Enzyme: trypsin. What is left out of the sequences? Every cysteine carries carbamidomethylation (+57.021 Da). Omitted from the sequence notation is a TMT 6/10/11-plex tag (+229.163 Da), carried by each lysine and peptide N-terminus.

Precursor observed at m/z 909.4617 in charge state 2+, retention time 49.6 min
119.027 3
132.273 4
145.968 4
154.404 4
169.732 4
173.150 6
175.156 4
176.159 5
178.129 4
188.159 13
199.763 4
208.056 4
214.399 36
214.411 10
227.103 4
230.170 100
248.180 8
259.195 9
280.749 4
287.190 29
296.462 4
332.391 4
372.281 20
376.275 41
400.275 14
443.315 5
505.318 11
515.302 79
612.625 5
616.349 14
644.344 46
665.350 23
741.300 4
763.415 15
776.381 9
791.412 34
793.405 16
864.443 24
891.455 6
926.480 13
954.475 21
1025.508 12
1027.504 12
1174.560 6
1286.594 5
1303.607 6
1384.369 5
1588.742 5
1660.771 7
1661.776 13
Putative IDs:
#1 GIDEFYAQCEK	almost certain, 99%
Calculated monoisotopic mass: 1816.9071 Da | Precursor mass error: +0.9 ppm | Matched intensity: 75% | Bond coverage: 10 of 10 | Observed mass: 1816.909 Da | Order taken from the database: none
Marked peaks:
119.027 3 none
132.273 4 none
145.968 4 none
154.404 4 none
169.732 4 none
173.150 6 none
175.156 4 none
176.159 5 none
178.129 4 none
188.159 13 none
199.763 4 none
208.056 4 none
214.399 36 none
214.411 10 none
227.103 4 none
230.170 100 whole tag
248.180 8 none
259.195 9 a1
280.749 4 none
287.190 29 b1
296.462 4 none
332.391 4 none
372.281 20 a2
376.275 41 y1
400.275 14 b2
443.315 5 none
505.318 11 y2
515.302 79 b3
612.625 5 none
616.349 14 a4
644.344 46 b4
665.350 23 y3
741.300 4 none
763.415 15 a5
776.381 9 y4-17
791.412 34 b5
793.405 16 y4
864.443 24 y5
891.455 6 none
926.480 13 a6
954.475 21 b6
1025.508 12 b7
1027.504 12 y6
1174.560 6 none
1286.594 5 y8-17
1303.607 6 y8
1384.369 5 none
1588.742 5 none
1660.771 7 none
1661.776 13 none